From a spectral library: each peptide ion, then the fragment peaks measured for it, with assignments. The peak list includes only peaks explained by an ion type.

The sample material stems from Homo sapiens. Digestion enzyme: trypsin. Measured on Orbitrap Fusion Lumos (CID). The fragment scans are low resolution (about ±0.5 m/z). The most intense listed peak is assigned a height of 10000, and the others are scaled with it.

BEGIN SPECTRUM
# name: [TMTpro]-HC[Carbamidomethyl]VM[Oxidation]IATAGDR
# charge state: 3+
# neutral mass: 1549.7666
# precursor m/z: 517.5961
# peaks
175.2[764] <y1>
301.8[1985] <b2^2+>
347.3[818] <y3>
351.4[3271] <b3^2+>
418.3[919] <y4>
424.8[10000] <b4^2+>
442.3[2297] <b1>
475.4[1242] <y9^2+>
481.5[8940] <b5^2+>
511.6[7046] <precursor-H2O^3+>
567.4[451] <b7^2+>
590.4[5361] <y6>
602.4[749] <b2>
603.2[345] <b2 isotope>
688.9[1471] <b10^2+>
701.3[1039] <b3>
703.4[3594] <y7>
704.5[504] <y7 isotope>
850.4[2598] <y8>
851.3[1082] <y8 isotope>
END SPECTRUM
Probability: 0.99

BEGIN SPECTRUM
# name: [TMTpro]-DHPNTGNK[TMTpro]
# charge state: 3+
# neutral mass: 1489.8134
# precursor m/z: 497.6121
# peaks
385.0[1807] <b4^2+>
420.4[1203] <b1>
421.4[231] <b1 isotope>
435.5[991] <b5^2+>
451.4[698] <y1>
452.2[280] <y1 isotope>
468.1[9121] <y6^2+>
492.1[10000] <precursor-H2O^3+>
536.6[2688] <y7^2+>
557.3[5073] <b2>
558.3[1118] <b2 isotope>
565.3[453] <y2>
622.4[1116] <y3>
623.2[238] <y3 isotope>
723.6[825] <y4>
837.5[559] <y5>
END SPECTRUM
Probability: 0.99

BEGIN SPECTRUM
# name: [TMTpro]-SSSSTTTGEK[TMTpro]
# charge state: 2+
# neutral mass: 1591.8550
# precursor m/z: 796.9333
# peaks
392.4[1052] <b1>
451.4[4565] <y1>
452.4[548] <y1 isotope>
479.4[1196] <b2>
566.4[1456] <b3>
580.4[1006] <y2>
637.4[4482] <y3>
638.3[639] <y3 isotope>
653.3[1653] <b4>
736.3[576] <b5-H2O>
738.4[3000] <y4>
754.4[2117] <b5>
788.0[10000] <precursor-H2O^2+>
837.4[724] <b6-H2O>
839.6[2751] <y5>
855.4[1709] <b6>
938.5[931] <b7-H2O>
940.5[1862] <y6>
956.5[2396] <b7>
1013.6[812] <b8>
1027.6[1688] <y7>
1114.6[1650] <y8>
1142.7[6011] <b9>
1201.7[2708] <y9>
END SPECTRUM
Probability: 0.99